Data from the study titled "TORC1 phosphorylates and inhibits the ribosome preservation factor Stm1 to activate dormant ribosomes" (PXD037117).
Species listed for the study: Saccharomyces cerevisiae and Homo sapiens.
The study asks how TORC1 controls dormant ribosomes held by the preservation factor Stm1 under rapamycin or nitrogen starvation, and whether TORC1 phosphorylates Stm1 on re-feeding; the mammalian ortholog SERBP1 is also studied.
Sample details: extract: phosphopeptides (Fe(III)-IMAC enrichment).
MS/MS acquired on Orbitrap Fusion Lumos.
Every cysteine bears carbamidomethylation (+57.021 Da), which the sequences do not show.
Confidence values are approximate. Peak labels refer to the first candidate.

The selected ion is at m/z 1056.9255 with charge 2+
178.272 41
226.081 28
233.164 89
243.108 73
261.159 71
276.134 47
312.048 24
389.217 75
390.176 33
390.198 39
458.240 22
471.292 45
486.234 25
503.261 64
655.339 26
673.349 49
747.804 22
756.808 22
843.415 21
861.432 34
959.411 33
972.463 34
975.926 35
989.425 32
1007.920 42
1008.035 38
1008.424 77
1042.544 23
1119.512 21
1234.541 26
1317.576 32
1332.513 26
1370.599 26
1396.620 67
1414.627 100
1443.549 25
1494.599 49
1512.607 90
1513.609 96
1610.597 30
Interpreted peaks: 390.198: y(3) +NEK, 959.411: y(8), 1332.513: y(11) +DEE, 261.159: b(2) +IF, 389.217: b(3) +Q, 503.261: b(4) +N, 1443.549: b(12), 673.349: y(6)-H3PO4, 861.432: y(8)-H3PO4, 1119.512: y(10)-H3PO4, 1234.541: y(11)-H3PO4, 756.808: y(13)-H3PO4++, 486.234: b(4)-NH3, 1512.607: b(13)-H3PO4, 233.164: a(2), 1007.920: parent-H3PO4++, 243.108: int. QN, 276.134: int. FQ, 390.176: int. FQN, 1008.424: parent-H3PO4++ isotope, 1513.609: b(13)-H3PO4 isotope
Hits:
* IFQNPT[Phospho]DEESTTS[Phospho]LNEK - 60%
* IFQNPT[Phospho]DEESTT[Phospho]SLNEK - 25%
* IFQNPT[Phospho]DEES[Phospho]TTSLNEK - 5%
Positional isomers that this scan does not fully resolve.
Neutral mass: 2111.836 Da